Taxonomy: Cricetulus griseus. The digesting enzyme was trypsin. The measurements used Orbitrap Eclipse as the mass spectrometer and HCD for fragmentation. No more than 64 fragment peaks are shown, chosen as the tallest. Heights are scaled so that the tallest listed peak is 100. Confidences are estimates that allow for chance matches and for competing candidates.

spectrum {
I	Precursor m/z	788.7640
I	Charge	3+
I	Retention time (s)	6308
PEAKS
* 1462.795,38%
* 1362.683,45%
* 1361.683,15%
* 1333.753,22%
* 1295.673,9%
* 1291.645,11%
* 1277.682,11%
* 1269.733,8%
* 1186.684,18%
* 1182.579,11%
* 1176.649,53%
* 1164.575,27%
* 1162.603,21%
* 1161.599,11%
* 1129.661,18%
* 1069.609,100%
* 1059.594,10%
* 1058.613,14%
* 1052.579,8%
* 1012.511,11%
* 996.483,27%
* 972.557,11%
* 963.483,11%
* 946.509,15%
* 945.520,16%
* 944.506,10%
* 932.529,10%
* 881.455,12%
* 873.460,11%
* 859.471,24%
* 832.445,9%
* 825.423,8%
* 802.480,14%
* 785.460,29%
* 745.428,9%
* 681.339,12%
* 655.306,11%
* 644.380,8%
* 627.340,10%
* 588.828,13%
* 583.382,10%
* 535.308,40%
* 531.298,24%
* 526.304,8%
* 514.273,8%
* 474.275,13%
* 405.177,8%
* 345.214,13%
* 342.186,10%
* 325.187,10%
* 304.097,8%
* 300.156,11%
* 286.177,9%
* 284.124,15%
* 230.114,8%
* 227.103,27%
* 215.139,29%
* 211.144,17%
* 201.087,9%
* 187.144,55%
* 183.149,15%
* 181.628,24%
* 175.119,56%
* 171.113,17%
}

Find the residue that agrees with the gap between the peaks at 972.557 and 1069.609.
The observed gap, 97.052, agrees with the residue mass of proline (P), 97.053.

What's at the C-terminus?
Lysine (K)

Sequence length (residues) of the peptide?
The peptide has 22 residues.

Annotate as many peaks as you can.
ion	m/z
y4	474.275
y5	531.298
y6	644.380
y7	745.428
y8	859.471
y9	972.557
y10	1069.609
y10++	535.308
y12	1269.733
b2	211.144
b3	342.186
b6	681.339
b8	881.455
b9	996.483
b11	1182.579
b12	1295.673
y5-NH3	514.273
y10-NH3	1052.579
y10-H2O++	526.304
b11-H2O	1164.575
a2	183.149
internal-PLN	325.187
internal-PNQSID	655.306

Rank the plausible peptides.
PLMPNQSIDVSLPLNTLGPVMK
Estimated confidence: 99%

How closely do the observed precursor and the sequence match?
We calculate m/z 788.7604, so the error is +4.6 ppm.

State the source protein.
AP-1 complex subunit beta-1-like isoform 1 (H671_7g18640, A0A061I0H5), residues 789 to 810; number of other genes with the same peptide: 2.

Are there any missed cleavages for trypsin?
No site was missed.

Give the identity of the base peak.
For m/z 1069.609, the assignment is y10: the last 10 residues (PLNTLGPVMK), charge 1+.